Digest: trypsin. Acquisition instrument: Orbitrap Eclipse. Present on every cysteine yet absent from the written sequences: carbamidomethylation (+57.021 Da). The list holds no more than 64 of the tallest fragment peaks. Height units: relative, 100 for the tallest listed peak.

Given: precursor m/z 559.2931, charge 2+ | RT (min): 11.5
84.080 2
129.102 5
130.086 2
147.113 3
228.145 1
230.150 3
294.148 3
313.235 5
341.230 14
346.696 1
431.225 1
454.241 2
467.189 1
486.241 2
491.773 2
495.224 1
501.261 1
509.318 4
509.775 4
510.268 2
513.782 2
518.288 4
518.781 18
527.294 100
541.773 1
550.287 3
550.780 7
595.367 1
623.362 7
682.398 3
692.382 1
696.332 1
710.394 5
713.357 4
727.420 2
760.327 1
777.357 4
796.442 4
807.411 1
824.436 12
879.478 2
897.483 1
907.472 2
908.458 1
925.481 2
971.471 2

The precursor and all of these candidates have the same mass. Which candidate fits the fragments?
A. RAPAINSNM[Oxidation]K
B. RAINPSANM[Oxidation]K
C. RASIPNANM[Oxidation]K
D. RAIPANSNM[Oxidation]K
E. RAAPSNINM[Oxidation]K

Final answer: D, RAIPANSNM[Oxidation]K.

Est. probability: 0.99
Labelled peaks: prec-CH4SO++ at 527.29, b3 at 341.23, b8 at 824.44, prec-NH3++ at 550.78, b6 at 623.36, b7 at 710.39, y1-H2O at 129.10, a3 at 313.24, y7 at 777.36, y7-CH4SO at 713.36, a8 at 796.44, b5 at 509.32, y2 at 294.15, y2-CH4SO at 230.15, y1 at 147.11, prec-H2O++ at 550.29, a7 at 682.40, b9++ at 486.24, b9-CH4SO at 907.47, b9 at 971.47, y1-NH3 at 130.09, imm(K-NH3) at 84.08, y7-NH3 at 760.33, y4-CH4SO at 431.23, y4 at 495.22, b8-NH3 at 807.41, b7-H2O++ at 346.70, b7-H2O at 692.38, y9-CH4SO at 897.48, b2 at 228.15, a6 at 595.37